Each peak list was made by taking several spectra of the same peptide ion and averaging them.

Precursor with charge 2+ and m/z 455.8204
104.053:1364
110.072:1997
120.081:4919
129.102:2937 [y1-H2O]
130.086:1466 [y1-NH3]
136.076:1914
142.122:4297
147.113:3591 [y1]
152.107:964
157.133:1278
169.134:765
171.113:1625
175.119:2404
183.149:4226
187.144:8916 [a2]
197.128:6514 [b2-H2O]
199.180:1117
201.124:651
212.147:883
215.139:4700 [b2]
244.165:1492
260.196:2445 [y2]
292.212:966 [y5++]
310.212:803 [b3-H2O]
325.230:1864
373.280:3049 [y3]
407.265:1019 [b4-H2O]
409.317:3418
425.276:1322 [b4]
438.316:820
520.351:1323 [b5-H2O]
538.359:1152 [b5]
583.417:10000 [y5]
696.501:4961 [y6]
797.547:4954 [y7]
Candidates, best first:
- ITLPLLIK (confident, 99%)
Mods: none
Share of listed intensity explained: 63%
From protein: Maltose/maltodextrin transport system permease protein MalF (malF, P02916)
Species: Escherichia coli
Stretches of unproven order: none

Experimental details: organism=Escherichia coli. These are HCD spectra.